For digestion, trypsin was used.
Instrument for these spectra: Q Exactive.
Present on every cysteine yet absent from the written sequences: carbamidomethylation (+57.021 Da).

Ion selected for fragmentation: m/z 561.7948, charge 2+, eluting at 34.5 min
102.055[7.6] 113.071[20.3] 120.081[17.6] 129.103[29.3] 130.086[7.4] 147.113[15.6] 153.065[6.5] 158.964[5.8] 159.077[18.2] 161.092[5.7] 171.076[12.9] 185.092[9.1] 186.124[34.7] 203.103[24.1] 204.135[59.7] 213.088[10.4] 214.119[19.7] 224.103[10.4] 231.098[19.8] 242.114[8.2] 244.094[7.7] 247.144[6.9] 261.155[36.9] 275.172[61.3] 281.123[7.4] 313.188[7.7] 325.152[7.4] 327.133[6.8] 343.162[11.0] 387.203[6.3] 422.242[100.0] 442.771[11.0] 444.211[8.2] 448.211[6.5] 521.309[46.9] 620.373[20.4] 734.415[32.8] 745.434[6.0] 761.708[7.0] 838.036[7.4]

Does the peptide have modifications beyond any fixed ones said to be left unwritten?
No modifications to list.

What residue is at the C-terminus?
That is lysine (K).

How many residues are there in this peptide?
11 residues.

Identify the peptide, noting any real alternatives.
{"ASTENVVFAGK": "99%"}

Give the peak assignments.
- imm E, 102.055
- imm F, 120.081
- y1-H2O, 129.103
- y1-NH3, 130.086
- y1, 147.113
- b2, 159.077
- y2-H2O, 186.124
- internal TE-CO, 203.103
- y2, 204.135
- internal TE-H2O, 213.088
- internal NV, 214.119
- internal TE, 231.098
- b3-H2O, 242.114
- internal EN, 244.094
- internal VF, 247.144
- y5(2+), 261.155
- y3, 275.172
- internal NVV, 313.188
- internal ENV-H2O, 325.152
- internal ENV, 343.162
- y4, 422.242
- internal TENV, 444.211
- y5, 521.309
- y6, 620.373
- y7, 734.415

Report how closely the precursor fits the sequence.
Calculated m/z: 561.7931; error: +3.0 ppm.

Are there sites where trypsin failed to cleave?
No missed cleavages.

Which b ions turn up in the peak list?
b2.